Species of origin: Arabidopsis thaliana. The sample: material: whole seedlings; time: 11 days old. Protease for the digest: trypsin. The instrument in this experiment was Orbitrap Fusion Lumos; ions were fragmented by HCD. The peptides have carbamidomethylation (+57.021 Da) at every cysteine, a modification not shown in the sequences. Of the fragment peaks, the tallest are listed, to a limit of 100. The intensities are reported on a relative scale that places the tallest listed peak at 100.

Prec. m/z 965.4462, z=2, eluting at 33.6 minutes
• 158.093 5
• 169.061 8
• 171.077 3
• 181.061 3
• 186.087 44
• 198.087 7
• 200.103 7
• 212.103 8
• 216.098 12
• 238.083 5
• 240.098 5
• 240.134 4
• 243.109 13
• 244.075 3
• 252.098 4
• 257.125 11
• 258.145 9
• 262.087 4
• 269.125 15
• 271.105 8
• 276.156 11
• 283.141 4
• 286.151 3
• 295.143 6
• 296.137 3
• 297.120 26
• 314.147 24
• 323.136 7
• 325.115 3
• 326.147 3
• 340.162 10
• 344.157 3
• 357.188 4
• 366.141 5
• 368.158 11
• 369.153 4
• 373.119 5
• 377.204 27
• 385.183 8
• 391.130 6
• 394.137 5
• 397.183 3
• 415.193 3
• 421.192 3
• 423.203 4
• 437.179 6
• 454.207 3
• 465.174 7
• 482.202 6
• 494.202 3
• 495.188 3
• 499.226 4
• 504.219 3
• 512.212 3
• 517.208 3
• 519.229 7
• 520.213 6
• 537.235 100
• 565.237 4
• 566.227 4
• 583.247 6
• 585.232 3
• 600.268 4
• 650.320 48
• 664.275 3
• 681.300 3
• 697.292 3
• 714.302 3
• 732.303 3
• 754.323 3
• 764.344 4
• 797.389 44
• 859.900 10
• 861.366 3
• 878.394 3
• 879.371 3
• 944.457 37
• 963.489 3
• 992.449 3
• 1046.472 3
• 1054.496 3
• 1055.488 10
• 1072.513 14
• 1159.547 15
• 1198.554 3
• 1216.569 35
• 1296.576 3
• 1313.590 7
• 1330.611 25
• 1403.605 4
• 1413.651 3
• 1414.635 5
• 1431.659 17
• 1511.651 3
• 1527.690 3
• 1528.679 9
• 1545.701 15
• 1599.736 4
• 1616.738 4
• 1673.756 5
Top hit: ANAGANTNGSQFFICTEK 0.99
Modified residues: only the fixed ones; Molecular formula: C81H124N24O29S; Calculated monoisotopic mass: 1928.8687 Da; Error: +4.7 ppm; Explained intensity: 78%; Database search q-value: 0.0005; Protein match: Peptidyl-prolyl cis-trans isomerase CYP19-1 (CYP19-1, Q38900); Location: 109-126; Organism: Arabidopsis thaliana; Measured neutral mass: 1928.878 Da
Matched peaks: 276.156 is y2 | 377.204 is y3 | 537.235 is y4 | 650.320 is y5 | 797.389 is y6 | 944.457 is y7 | 1072.513 is y8 | 1159.547 is y9 | 1216.569 is y10 | 1330.611 is y11 | 1431.659 is y12 | 1545.701 is y13 | 1616.738 is y14 | 1673.756 is y15 | 186.087 is b2 | 257.125 is b3 | 314.147 is b4 | 385.183 is b5 | 499.226 is b6 | 258.145 is y2-H2O | 519.229 is y4-H2O | 520.213 is y4-NH3 | 1054.496 is y8-H2O | 1055.488 is y8-NH3 | 1198.554 is y10-H2O | 1313.590 is y11-NH3 | 1413.651 is y12-H2O | 1414.635 is y12-NH3 | 1527.690 is y13-H2O | 1528.679 is y13-NH3 | 764.344 is y13-H2O++ | 169.061 is b2-NH3 | 240.098 is b3-NH3 | 296.137 is b4-H2O | 297.120 is b4-NH3 | 368.158 is b5-NH3 | 482.202 is b6-NH3 | 583.247 is b7-NH3 | 697.292 is b8-NH3 | 158.093 is a2 | 286.151 is a4 | 357.188 is a5 | 198.087 is internal NT-H2O | 200.103 is internal AGA | 216.098 is internal NT | 243.109 is internal NAG | 244.075 is internal CT-H2O | 262.087 is internal CT | 295.143 is internal FF | 344.157 is internal GANT | 373.119 is internal CTE-H2O | 391.130 is internal CTE | 421.192 is internal FIC | 423.203 is internal QFF